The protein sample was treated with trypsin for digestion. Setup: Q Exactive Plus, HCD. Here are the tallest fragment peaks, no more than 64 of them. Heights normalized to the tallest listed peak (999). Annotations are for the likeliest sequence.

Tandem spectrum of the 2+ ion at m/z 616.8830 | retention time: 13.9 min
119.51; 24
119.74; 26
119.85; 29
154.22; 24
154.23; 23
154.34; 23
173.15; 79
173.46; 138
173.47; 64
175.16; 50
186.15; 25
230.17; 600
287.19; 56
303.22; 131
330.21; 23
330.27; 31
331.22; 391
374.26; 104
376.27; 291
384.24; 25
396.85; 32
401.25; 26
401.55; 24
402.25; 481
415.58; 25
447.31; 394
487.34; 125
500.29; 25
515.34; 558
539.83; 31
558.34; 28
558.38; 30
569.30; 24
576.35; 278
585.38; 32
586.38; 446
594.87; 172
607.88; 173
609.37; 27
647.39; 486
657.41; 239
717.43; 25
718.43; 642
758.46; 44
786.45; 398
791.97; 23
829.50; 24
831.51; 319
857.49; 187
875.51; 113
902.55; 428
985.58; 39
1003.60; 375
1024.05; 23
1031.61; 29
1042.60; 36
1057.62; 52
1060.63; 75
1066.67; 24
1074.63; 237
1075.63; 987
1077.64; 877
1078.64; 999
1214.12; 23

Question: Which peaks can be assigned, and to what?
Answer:
ion	m/z
y_1	376.27
y_2	447.31
y_3	576.35
y_4	647.39
y_5	718.43
y_6	831.51
y_7	902.55
b_1	331.22
b_2	402.25
b_3	515.34
b_4	586.38
b_5	657.41
b_6	786.45
b_7	857.49
y_3-H2O	558.34
b_2-H2O	384.24
a_1	303.22
a_2	374.26
a_3	487.34
a_4	558.38
a_6	758.46
a_7	829.50
prec-H2O++	607.88
whole tag	230.17

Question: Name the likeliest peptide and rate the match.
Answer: (+229.16)-TALAAEAK(+229.16) (very strong, 99%)